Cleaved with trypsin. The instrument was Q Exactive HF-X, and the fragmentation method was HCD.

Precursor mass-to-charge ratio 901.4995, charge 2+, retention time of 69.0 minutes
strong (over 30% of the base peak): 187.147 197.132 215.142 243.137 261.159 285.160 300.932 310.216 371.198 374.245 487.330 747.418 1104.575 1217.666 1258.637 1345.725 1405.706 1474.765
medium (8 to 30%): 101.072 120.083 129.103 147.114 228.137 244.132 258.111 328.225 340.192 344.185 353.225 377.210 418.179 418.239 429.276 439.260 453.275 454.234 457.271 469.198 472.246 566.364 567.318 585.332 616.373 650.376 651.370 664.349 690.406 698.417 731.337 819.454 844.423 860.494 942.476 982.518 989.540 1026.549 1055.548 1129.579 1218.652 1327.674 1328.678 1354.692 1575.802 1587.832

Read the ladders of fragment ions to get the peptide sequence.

From precursor m/z 901.4995 and charge 2+, the neutral mass comes to 1800.984 Da.

y series, reading in from the C-terminus, initial value water plus a proton (19.018):
y1 147.114: +128.096 = K
y2 261.159: +114.045 = N
y3 374.245: +113.086 = L/I
y4 487.330: +113.085 = L/I
y5 616.373: +129.043 = E
y6 747.418: +131.045 = M
y7 860.494: +113.076 = L/I
y8 989.540: +129.046 = E
y9 1104.575: +115.035 = D
y10 1217.666: +113.091 = L/I
y11 1345.725: +128.059 = Q
y12 1474.765: +129.040 = E
MH+ exceeds the last y ion by 327.23, corresponding to a gap (residues unknown)

Starting from a proton (1.007), the b series reads from the N-terminus:
b2 215.142: +214.135 = perhaps L/I + T (order unknown)
b3 328.225: +113.083 = L/I
b4 457.271: +129.046 = E
b5 585.332: +128.061 = Q
b6 698.417: +113.085 = L/I

These singly charged ions give only part of the sequence: {214.135}LEQLDELMELLNK. Leu and Ile weigh the same, so both are written L.

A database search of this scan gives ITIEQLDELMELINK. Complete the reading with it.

The gap of 214.135 is IT, calculated 214.132.
The peptide's calculated mass is 1800.954 Da.

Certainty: near certain
Assignments:
- imm(Q), 101.072
- y1-H2O, 129.103
- y1, 147.114
- a2, 187.147
- b2-H2O, 197.132
- b2, 215.142
- internal-IN, 228.137
- internal-IE, 243.137
- y2-NH3, 244.132
- internal-EQ, 258.111
- y2, 261.159
- b3-H2O, 310.216
- b3, 328.225
- internal-TIE, 344.185
- internal-IEQ, 371.198
- y3, 374.245
- a4, 429.276
- b4-H2O, 439.260
- b4, 457.271
- internal-TIEQ, 472.246
- y4, 487.330
- b5-H2O, 567.318
- b5, 585.332
- y5, 616.373
- b6, 698.417
- y6, 747.418
- y7, 860.494
- y8, 989.540
- y9, 1104.575
- y10, 1217.666
- y11, 1345.725
- y12, 1474.765